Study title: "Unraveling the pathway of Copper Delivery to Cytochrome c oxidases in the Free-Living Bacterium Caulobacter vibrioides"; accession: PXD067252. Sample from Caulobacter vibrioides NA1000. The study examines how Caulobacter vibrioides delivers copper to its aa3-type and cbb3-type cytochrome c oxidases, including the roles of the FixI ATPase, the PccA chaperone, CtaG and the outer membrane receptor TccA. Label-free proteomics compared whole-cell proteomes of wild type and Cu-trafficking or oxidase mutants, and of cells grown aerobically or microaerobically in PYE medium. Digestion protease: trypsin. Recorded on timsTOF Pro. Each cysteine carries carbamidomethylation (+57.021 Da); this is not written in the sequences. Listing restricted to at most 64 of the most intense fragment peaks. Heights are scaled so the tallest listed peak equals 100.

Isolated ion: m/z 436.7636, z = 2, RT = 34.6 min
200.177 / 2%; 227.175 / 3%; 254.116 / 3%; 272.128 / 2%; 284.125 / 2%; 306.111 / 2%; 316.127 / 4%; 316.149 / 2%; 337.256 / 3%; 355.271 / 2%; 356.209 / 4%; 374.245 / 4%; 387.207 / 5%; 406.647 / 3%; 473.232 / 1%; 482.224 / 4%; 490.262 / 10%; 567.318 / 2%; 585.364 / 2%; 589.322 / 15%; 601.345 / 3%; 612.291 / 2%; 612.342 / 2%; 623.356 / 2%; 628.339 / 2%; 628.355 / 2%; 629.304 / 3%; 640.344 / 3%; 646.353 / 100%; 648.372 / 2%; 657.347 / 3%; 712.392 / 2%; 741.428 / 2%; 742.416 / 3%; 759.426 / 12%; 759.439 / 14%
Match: LLGVSLDR 0.99
Modified residues: none
Elemental formula: C38H69N11O12
Monoisotopic mass: 871.5127 Da
Precursor error: -0.1 ppm
Matched intensity: 58%
Cleavages seen: 3 of 7
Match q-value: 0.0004
Organism: Caulobacter vibrioides
Residues whose order the peaks leave open: G3-V4, S5-R8
Fragment ions:
200.177 / 2% (unassigned); 227.175 / 3% (b2); 254.116 / 3% (unassigned); 272.128 / 2% (unassigned); 284.125 / 2% (unassigned); 306.111 / 2% (unassigned); 316.127 / 4% (unassigned); 316.149 / 2% (internal-SLD); 337.256 / 3% (unassigned); 355.271 / 2% (unassigned); 356.209 / 4% (unassigned); 374.245 / 4% (unassigned); 387.207 / 5% (unassigned); 406.647 / 3% (unassigned); 473.232 / 1% (y4-17); 482.224 / 4% (unassigned); 490.262 / 10% (y4); 567.318 / 2% (unassigned); 585.364 / 2% (unassigned); 589.322 / 15% (unassigned); 601.345 / 3% (unassigned); 612.291 / 2% (unassigned); 612.342 / 2% (unassigned); 623.356 / 2% (unassigned); 628.339 / 2% (y6-18); 628.355 / 2% (unassigned); 629.304 / 3% (unassigned); 640.344 / 3% (unassigned); 646.353 / 100% (y6); 648.372 / 2% (unassigned); 657.347 / 3% (unassigned); 712.392 / 2% (unassigned); 741.428 / 2% (y7-18); 742.416 / 3% (y7-17); 759.426 / 12% (unassigned); 759.439 / 14% (y7)